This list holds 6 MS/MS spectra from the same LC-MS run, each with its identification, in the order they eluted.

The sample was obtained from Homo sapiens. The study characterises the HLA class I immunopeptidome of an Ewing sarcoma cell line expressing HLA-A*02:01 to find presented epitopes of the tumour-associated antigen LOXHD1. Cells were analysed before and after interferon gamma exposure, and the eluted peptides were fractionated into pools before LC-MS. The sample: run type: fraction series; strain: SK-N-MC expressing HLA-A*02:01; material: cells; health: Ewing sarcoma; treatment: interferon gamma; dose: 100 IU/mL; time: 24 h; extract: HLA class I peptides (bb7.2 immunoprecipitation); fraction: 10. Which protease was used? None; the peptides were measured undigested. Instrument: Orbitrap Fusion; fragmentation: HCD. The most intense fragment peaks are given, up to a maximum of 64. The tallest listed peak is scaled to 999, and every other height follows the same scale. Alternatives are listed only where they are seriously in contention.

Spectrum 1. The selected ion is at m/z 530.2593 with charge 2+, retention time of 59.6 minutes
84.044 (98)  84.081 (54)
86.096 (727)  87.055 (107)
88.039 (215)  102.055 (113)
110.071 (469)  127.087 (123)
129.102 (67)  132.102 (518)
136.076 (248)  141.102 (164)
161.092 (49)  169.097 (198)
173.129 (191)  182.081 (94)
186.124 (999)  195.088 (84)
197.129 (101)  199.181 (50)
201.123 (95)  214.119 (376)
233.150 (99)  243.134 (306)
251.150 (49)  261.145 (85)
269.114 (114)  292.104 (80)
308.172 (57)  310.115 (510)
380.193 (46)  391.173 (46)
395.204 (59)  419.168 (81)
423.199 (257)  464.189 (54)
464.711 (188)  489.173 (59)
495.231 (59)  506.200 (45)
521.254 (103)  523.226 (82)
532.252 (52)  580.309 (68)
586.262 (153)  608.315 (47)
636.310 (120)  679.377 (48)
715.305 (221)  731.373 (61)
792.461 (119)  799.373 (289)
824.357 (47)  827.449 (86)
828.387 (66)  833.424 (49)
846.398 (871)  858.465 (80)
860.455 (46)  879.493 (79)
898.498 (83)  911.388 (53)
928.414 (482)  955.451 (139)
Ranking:
#1 NVDGHLYEL (0.99)
From protein: Ubiquitin carboxyl-terminal hydrolase isozyme L1 (UCHL1, P09936)
Ions assigned:
84.044 (98) [imm. E-H2O]  84.081 (54) [?]
86.096 (727) [imm. L/I]  87.055 (107) [a1]
88.039 (215) [imm. D]  102.055 (113) [imm. E]
110.071 (469) [imm. H]  127.087 (123) [?]
129.102 (67) [?]  132.102 (518) [y1]
136.076 (248) [imm. Y]  141.102 (164) [?]
161.092 (49) [?]  169.097 (198) [?]
173.129 (191) [?]  182.081 (94) [?]
186.124 (999) [a2]  195.088 (84) [GH internal]
197.129 (101) [?]  199.181 (50) [?]
201.123 (95) [?]  214.119 (376) [b2]
233.150 (99) [?]  243.134 (306) [y2-H2O]
251.150 (49) [HL internal]  261.145 (85) [y2]
269.114 (114) [?]  292.104 (80) [?]
308.172 (57) [GHL internal]  310.115 (510) [DGH internal]
380.193 (46) [?]  391.173 (46) [?]
395.204 (59) [?]  419.168 (81) [?]
423.199 (257) [DGHL internal]  464.189 (54) [?]
464.711 (188) [b8++]  489.173 (59) [?]
495.231 (59) [a5]  506.200 (45) [b5-NH3]
521.254 (103) [precursor-H2O++]  523.226 (82) [b5]
532.252 (52) [?]  580.309 (68) [?]
586.262 (153) [?]  608.315 (47) [a6]
636.310 (120) [b6]  679.377 (48) [?]
715.305 (221) [?]  731.373 (61) [y6]
792.461 (119) [?]  799.373 (289) [b7]
824.357 (47) [?]  827.449 (86) [?]
828.387 (66) [y7-H2O]  833.424 (49) [?]
846.398 (871) [y7]  858.465 (80) [?]
860.455 (46) [?]  879.493 (79) [?]
898.498 (83) [?]  911.388 (53) [b8-NH3]
928.414 (482) [b8]  955.451 (139) [?]

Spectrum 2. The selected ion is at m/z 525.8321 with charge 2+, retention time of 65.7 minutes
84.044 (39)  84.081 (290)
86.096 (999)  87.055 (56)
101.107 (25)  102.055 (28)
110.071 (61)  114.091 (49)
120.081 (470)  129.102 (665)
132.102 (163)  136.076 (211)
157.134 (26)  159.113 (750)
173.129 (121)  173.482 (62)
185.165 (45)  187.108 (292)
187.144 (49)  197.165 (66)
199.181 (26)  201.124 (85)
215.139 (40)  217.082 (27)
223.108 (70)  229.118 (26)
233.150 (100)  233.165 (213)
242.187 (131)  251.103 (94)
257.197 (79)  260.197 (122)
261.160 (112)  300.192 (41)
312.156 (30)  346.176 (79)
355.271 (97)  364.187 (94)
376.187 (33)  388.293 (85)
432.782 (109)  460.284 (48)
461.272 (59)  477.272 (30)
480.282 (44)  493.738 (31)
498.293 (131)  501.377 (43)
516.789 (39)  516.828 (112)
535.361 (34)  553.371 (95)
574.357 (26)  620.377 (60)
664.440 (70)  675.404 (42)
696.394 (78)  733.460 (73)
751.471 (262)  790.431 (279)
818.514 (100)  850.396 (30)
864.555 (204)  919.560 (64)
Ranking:
#1 KILPTPPATL (0.95)
From protein: Inositol hexakisphosphate and diphosphoinositol-pentakisphosphate kinase 2 (PPIP5K2, O43314)
Ions assigned:
84.044 (39) [?]  84.081 (290) [imm. K-NH3]
86.096 (999) [imm. L/I]  87.055 (56) [?]
101.107 (25) [a1]  102.055 (28) [?]
110.071 (61) [?]  114.091 (49) [y1-H2O]
120.081 (470) [?]  129.102 (665) [?]
132.102 (163) [y1]  136.076 (211) [?]
157.134 (26) [?]  159.113 (750) [?]
173.129 (121) [?]  173.482 (62) [?]
185.165 (45) [?]  187.108 (292) [?]
187.144 (49) [?]  197.165 (66) [?]
199.181 (26) [?]  201.124 (85) [?]
215.139 (40) [y2-H2O]  217.082 (27) [?]
223.108 (70) [?]  229.118 (26) [?]
233.150 (100) [y2]  233.165 (213) [?]
242.187 (131) [b2]  251.103 (94) [?]
257.197 (79) [?]  260.197 (122) [?]
261.160 (112) [?]  300.192 (41) [?]
312.156 (30) [?]  346.176 (79) [?]
355.271 (97) [b3]  364.187 (94) [?]
376.187 (33) [?]  388.293 (85) [?]
432.782 (109) [?]  460.284 (48) [b9++]
461.272 (59) [?]  477.272 (30) [?]
480.282 (44) [y5-H2O]  493.738 (31) [?]
498.293 (131) [y5]  501.377 (43) [?]
516.789 (39) [?]  516.828 (112) [precursor-H2O++]
535.361 (34) [b5-H2O]  553.371 (95) [b5]
574.357 (26) [?]  620.377 (60) [?]
664.440 (70) [?]  675.404 (42) [?]
696.394 (78) [y7]  733.460 (73) [?]
751.471 (262) [?]  790.431 (279) [?]
818.514 (100) [b8]  850.396 (30) [?]
864.555 (204) [?]  919.560 (64) [b9]
Further peaks fit a co-eluting peptide: SVISYLKKL/2 at m/z 525.83, with 187.108 = b2 | 260.197 = y2 | 300.192 = b3 | 388.293 = y3 | 501.377 = y4 | 664.440 = y5 | 751.471 = y6 | 864.555 = y7

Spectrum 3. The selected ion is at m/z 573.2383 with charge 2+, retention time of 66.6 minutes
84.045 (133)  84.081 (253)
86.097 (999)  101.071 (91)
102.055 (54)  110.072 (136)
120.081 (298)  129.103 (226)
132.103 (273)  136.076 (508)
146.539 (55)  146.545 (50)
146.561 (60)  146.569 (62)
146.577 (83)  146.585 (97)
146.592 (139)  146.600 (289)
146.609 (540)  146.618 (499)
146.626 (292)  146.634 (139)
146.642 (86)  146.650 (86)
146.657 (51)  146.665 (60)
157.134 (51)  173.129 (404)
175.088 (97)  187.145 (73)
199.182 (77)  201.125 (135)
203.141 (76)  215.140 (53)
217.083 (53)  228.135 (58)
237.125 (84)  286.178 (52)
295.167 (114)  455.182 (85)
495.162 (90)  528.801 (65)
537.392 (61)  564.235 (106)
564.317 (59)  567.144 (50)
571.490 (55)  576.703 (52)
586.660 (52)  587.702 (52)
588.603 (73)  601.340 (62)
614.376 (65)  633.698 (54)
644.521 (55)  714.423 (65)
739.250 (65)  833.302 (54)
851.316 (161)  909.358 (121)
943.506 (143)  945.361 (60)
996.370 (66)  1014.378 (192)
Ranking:
#1 SLDTDGDM(ox)YI (0.90)
From protein: Selenoprotein N (SELENON, Q9NZV5)
Ions assigned:
84.045 (133) [?]  84.081 (253) [?]
86.097 (999) [imm. L/I]  101.071 (91) [?]
102.055 (54) [?]  110.072 (136) [?]
120.081 (298) [?]  129.103 (226) [?]
132.103 (273) [y1]  136.076 (508) [imm. Y]
146.539 (55) [?]  146.545 (50) [?]
146.561 (60) [?]  146.569 (62) [?]
146.577 (83) [?]  146.585 (97) [?]
146.592 (139) [?]  146.600 (289) [?]
146.609 (540) [?]  146.618 (499) [?]
146.626 (292) [?]  146.634 (139) [?]
146.642 (86) [?]  146.650 (86) [?]
146.657 (51) [?]  146.665 (60) [?]
157.134 (51) [?]  173.129 (404) [a2]
175.088 (97) [?]  187.145 (73) [?]
199.182 (77) [?]  201.125 (135) [b2]
203.141 (76) [?]  215.140 (53) [?]
217.083 (53) [?]  228.135 (58) [?]
237.125 (84) [?]  286.178 (52) [?]
295.167 (114) [y2]  455.182 (85) [?]
495.162 (90) [?]  528.801 (65) [?]
537.392 (61) [?]  564.235 (106) [precursor-H2O++]
564.317 (59) [?]  567.144 (50) [?]
571.490 (55) [?]  576.703 (52) [?]
586.660 (52) [?]  587.702 (52) [?]
588.603 (73) [?]  601.340 (62) [?]
614.376 (65) [?]  633.698 (54) [?]
644.521 (55) [?]  714.423 (65) [?]
739.250 (65) [?]  833.302 (54) [b8-H2O]
851.316 (161) [b8]  909.358 (121) [?]
943.506 (143) [?]  945.361 (60) [y8]
996.370 (66) [b9-H2O]  1014.378 (192) [b9]

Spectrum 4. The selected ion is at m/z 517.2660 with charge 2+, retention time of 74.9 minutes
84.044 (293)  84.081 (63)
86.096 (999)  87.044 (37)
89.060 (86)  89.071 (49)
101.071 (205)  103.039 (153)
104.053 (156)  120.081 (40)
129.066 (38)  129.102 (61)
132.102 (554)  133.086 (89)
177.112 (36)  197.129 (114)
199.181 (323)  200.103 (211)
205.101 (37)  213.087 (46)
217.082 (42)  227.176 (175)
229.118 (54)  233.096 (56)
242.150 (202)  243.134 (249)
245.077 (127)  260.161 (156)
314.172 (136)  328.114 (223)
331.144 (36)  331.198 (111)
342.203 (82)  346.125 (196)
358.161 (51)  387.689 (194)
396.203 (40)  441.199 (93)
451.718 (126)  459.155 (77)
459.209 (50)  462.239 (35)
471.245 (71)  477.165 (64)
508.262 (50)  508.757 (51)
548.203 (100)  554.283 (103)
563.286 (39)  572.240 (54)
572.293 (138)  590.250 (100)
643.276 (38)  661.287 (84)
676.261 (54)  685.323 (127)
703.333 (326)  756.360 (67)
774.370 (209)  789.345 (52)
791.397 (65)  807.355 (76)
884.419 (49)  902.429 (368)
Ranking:
#1 IIDETMAQL (0.99)
From protein: Structural maintenance of chromosomes protein 1A (SMC1A, Q14683)
Ions assigned:
84.044 (293) [imm. E-H2O]  84.081 (63) [?]
86.096 (999) [imm. L/I]  87.044 (37) [?]
89.060 (86) [?]  89.071 (49) [?]
101.071 (205) [imm. Q]  103.039 (153) [?]
104.053 (156) [imm. M]  120.081 (40) [?]
129.066 (38) [?]  129.102 (61) [?]
132.102 (554) [y1]  133.086 (89) [?]
177.112 (36) [?]  197.129 (114) [?]
199.181 (323) [a2]  200.103 (211) [AQ internal]
205.101 (37) [TM-CO internal]  213.087 (46) [?]
217.082 (42) [DE-CO internal]  227.176 (175) [b2]
229.118 (54) [ID internal]  233.096 (56) [TM internal]
242.150 (202) [y2-H2O]  243.134 (249) [y2-NH3]
245.077 (127) [DE internal]  260.161 (156) [y2]
314.172 (136) [y3-NH3]  328.114 (223) [DET-H2O internal]
331.144 (36) [MAQ internal]  331.198 (111) [y3]
342.203 (82) [b3]  346.125 (196) [DET internal]
358.161 (51) [IDE internal]  387.689 (194) [?]
396.203 (40) [?]  441.199 (93) [?]
451.718 (126) [?]  459.155 (77) [?]
459.209 (50) [IDET internal]  462.239 (35) [y4]
471.245 (71) [b4]  477.165 (64) [DETM internal]
508.262 (50) [precursor-H2O++]  508.757 (51) [precursor-NH3++]
548.203 (100) [?]  554.283 (103) [b5-H2O]
563.286 (39) [y5]  572.240 (54) [?]
572.293 (138) [b5]  590.250 (100) [?]
643.276 (38) [?]  661.287 (84) [?]
676.261 (54) [?]  685.323 (127) [b6-H2O]
703.333 (326) [b6]  756.360 (67) [b7-H2O]
774.370 (209) [b7]  789.345 (52) [y7-H2O]
791.397 (65) [?]  807.355 (76) [y7]
884.419 (49) [b8-H2O]  902.429 (368) [b8]

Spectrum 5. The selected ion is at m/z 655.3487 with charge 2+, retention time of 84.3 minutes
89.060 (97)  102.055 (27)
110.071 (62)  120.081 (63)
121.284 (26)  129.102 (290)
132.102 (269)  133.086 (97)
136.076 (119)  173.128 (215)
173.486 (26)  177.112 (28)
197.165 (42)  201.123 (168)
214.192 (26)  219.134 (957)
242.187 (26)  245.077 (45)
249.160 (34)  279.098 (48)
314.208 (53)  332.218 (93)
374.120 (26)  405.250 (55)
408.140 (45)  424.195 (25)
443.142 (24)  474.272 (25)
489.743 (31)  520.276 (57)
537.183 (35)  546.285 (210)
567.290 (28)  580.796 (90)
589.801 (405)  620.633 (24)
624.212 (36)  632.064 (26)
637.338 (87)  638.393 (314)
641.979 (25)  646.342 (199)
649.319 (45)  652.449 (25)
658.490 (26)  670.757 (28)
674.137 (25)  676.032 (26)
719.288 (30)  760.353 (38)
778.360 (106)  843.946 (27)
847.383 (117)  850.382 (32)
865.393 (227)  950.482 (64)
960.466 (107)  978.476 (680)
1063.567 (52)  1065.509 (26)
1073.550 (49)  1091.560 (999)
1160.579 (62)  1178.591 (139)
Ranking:
#1 KLYDEESLLSL (0.99)
From protein: Chromodomain-helicase-DNA-binding protein 8 (CHD8, Q9HCK8)
Ions assigned:
89.060 (97) [?]  102.055 (27) [imm. E]
110.071 (62) [?]  120.081 (63) [?]
121.284 (26) [?]  129.102 (290) [?]
132.102 (269) [y1]  133.086 (97) [?]
136.076 (119) [imm. Y]  173.128 (215) [?]
173.486 (26) [?]  177.112 (28) [?]
197.165 (42) [?]  201.123 (168) [y2-H2O]
214.192 (26) [a2]  219.134 (957) [y2]
242.187 (26) [b2]  245.077 (45) [DE internal]
249.160 (34) [?]  279.098 (48) [YD internal]
314.208 (53) [y3-H2O]  332.218 (93) [y3]
374.120 (26) [DEE internal]  405.250 (55) [b3]
408.140 (45) [YDE internal]  424.195 (25) [b7-H2O++]
443.142 (24) [?]  474.272 (25) [?]
489.743 (31) [b8++]  520.276 (57) [b4]
537.183 (35) [YDEE internal]  546.285 (210) [b9++]
567.290 (28) [?]  580.796 (90) [b10-H2O++]
589.801 (405) [b10++]  620.633 (24) [?]
624.212 (36) [?]  632.064 (26) [?]
637.338 (87) [?]  638.393 (314) [?]
641.979 (25) [?]  646.342 (199) [precursor-H2O++]
649.319 (45) [b5]  652.449 (25) [?]
658.490 (26) [?]  670.757 (28) [?]
674.137 (25) [?]  676.032 (26) [?]
719.288 (30) [?]  760.353 (38) [b6-H2O]
778.360 (106) [b6]  843.946 (27) [?]
847.383 (117) [b7-H2O]  850.382 (32) [?]
865.393 (227) [b7]  950.482 (64) [a8]
960.466 (107) [b8-H2O]  978.476 (680) [b8]
1063.567 (52) [a9]  1065.509 (26) [?]
1073.550 (49) [b9-H2O]  1091.560 (999) [b9]
1160.579 (62) [b10-H2O]  1178.591 (139) [b10]

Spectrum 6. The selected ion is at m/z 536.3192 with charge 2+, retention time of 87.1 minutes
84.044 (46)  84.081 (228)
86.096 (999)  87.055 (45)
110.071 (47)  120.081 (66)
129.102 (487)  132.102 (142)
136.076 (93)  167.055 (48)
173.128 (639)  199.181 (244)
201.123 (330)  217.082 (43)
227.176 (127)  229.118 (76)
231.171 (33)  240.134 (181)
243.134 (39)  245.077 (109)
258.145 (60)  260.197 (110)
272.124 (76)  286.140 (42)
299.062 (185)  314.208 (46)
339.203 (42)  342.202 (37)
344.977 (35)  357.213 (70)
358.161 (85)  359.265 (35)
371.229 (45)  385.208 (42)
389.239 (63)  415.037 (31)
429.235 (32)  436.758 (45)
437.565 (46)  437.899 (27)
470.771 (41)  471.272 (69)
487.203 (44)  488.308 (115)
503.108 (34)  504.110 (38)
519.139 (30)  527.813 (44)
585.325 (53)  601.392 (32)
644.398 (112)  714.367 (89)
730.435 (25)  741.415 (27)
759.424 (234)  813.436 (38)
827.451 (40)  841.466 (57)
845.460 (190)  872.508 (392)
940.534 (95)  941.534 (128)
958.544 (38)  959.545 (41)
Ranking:
#1 ILDELEKVL (0.99)
From protein: Ganglioside-induced differentiation-associated protein 1 (GDAP1, Q8TB36)
Ions assigned:
84.044 (46) [imm. E-H2O]  84.081 (228) [imm. K-NH3]
86.096 (999) [imm. L/I]  87.055 (45) [?]
110.071 (47) [?]  120.081 (66) [?]
129.102 (487) [?]  132.102 (142) [y1]
136.076 (93) [?]  167.055 (48) [?]
173.128 (639) [?]  199.181 (244) [a2]
201.123 (330) [?]  217.082 (43) [?]
227.176 (127) [b2]  229.118 (76) [?]
231.171 (33) [y2]  240.134 (181) [?]
243.134 (39) [?]  245.077 (109) [?]
258.145 (60) [?]  260.197 (110) [?]
272.124 (76) [?]  286.140 (42) [?]
299.062 (185) [?]  314.208 (46) [a3]
339.203 (42) [EKV-H2O internal]  342.202 (37) [b3]
344.977 (35) [?]  357.213 (70) [EKV internal]
358.161 (85) [LDE internal]  359.265 (35) [y3]
371.229 (45) [LEK internal]  385.208 (42) [?]
389.239 (63) [?]  415.037 (31) [?]
429.235 (32) [?]  436.758 (45) [?]
437.565 (46) [?]  437.899 (27) [?]
470.771 (41) [b8++]  471.272 (69) [?]
487.203 (44) [DELE internal]  488.308 (115) [y4]
503.108 (34) [?]  504.110 (38) [?]
519.139 (30) [?]  527.813 (44) [?]
585.325 (53) [?]  601.392 (32) [y5]
644.398 (112) [?]  714.367 (89) [?]
730.435 (25) [y6]  741.415 (27) [?]
759.424 (234) [?]  813.436 (38) [?]
827.451 (40) [y7-H2O]  841.466 (57) [b7]
845.460 (190) [y7]  872.508 (392) [?]
940.534 (95) [b8]  941.534 (128) [?]
958.544 (38) [y8]  959.545 (41) [y8 M+1]
Further peaks fit a co-eluting peptide: SLLDGVVEKL/2 at m/z 536.82, with 201.123 = b2 | 260.197 = y2 | 389.239 = y3 | 429.235 = b4 | 585.325 = b6 | 644.398 = y6 | 759.424 = y7 | 813.436 = b8 | 872.508 = y8 | 941.534 = b9